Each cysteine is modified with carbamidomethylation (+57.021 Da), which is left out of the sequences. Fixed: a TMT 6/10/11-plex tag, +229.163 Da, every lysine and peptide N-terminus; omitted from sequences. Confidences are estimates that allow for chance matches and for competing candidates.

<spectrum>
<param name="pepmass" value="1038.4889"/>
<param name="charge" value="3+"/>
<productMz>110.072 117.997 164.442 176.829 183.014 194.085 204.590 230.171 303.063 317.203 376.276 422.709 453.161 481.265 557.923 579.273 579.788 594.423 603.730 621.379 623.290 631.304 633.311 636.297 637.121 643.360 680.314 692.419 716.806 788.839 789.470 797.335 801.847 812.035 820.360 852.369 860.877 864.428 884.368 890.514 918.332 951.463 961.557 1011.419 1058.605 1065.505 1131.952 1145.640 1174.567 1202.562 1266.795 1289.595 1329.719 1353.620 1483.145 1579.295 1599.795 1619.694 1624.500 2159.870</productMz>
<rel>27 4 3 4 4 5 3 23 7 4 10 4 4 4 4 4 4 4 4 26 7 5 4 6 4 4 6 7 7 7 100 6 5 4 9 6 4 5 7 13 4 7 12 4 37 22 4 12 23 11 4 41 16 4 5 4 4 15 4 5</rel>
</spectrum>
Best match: SSSSASQSNHSCTSM[Oxidation]PSSPATPASGTK, probability 99%
Mass error: +0.2 ppm
Cleavages seen: 15 of 26
Source protein: Microtubule-actin cross-linking factor 1, isoforms 6/7 (MACF1, O94854)
Residues: 3361-3387
Precursor neutral mass: 3112.445 Da
Residues whose order the peaks leave open: S2-Q7, C12-M15, P16-S17, S24-T26
Explained peaks:
y1+	376.276
y4+	621.379
y5+	692.419
y6+	789.470
y7+	890.514
y8+	961.557
y9+	1058.605
y10+	1145.640
y12+	1329.719
b1+	317.203
b7+	864.428
b8+	951.463
b9+	1065.505
b10+	1202.562
b11+	1289.595
b11-H2O++	636.297
b12-NH3++	716.806
b14-H2O+	1619.694
b15-NH3++	884.368
a10+	1174.567
imm. H	110.072
whole tag	230.171

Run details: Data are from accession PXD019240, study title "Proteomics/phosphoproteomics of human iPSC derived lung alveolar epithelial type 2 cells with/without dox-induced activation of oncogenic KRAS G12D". organism=Homo sapiens. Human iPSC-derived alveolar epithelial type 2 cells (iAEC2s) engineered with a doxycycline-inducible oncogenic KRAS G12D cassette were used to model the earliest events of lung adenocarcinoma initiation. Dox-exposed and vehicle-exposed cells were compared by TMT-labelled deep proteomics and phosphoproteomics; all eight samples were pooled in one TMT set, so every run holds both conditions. Sample conditions: strain: iPSC line with NKX2-1 GFP and SFTPC tdTomato reporters; material: iPSC-derived alveolar epithelial type 2 cells; genotype: doxycycline-inducible KRAS G12D in AAVS1; extract: whole proteome; tmt mix: doxycycline vs vehicle. The proteins had been digested by trypsin. The measurements were made on Q Exactive HF-X. Peaks come from MaxQuant's processed lists, in which most multiply charged fragments are given as 1+.